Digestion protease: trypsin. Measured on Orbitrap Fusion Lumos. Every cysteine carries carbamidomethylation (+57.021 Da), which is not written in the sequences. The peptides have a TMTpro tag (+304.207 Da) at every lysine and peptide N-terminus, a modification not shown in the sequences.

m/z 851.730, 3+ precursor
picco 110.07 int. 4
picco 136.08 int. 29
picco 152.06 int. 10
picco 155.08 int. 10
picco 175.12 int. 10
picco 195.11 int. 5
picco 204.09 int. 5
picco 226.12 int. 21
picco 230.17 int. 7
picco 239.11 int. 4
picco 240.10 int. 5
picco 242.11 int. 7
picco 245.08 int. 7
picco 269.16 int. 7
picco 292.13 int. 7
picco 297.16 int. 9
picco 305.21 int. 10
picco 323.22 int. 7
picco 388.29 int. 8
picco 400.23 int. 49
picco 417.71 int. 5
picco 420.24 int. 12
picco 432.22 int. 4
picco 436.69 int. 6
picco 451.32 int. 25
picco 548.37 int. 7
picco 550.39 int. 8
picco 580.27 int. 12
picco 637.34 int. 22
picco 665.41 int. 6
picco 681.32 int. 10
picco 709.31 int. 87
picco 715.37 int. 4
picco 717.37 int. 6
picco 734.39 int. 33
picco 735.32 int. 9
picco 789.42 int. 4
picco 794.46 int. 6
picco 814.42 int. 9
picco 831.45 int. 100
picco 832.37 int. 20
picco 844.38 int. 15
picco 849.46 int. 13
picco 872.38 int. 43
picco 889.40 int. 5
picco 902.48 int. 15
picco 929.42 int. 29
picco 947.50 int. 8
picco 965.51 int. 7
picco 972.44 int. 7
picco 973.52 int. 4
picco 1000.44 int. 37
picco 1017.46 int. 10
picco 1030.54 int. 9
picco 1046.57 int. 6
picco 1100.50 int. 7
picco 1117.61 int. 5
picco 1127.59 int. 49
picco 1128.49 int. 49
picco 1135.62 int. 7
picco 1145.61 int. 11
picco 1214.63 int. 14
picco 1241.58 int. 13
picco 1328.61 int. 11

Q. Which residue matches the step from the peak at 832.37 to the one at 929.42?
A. The two peaks differ by 97.05; this matches proline (P), residue mass 97.05.

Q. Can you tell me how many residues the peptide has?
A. 21 residues long.

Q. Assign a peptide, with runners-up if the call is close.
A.
1) DCEYQQISPGAAPPPAS(ph)PGAR | confident, 99%

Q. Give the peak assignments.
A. y(1) (175.12) | y(4) (400.23) | y(7) (735.32) | y(8) (832.37) | y(9) (929.42) | b(1) (420.24) | b(2) (580.27) | b(3) (709.31) | b(4) (872.38) | b(5) (1000.44) | b(6) (1128.49) | b(7) (1241.58) | b(8) (1328.61) | y(7)-H3PO4 (637.34) | y(8)-H3PO4 (734.39) | y(9)-H3PO4 (831.45) | y(10)-H3PO4 (902.48) | y(11)-H3PO4 (973.52) | y(12)-H3PO4 (1030.54) | y(13)-H3PO4 (1127.59) | y(14)-H3PO4 (1214.63) | a(3) (681.32) | a(4) (844.38) | a(5) (972.44) | a(6) (1100.50) | int PG (155.08) | int PP (195.11) | int PGA (226.12) | int SPG (242.11) | int YQ (292.13) | int PGAA (297.16) | Y immonium (136.08) | whole tag (305.21)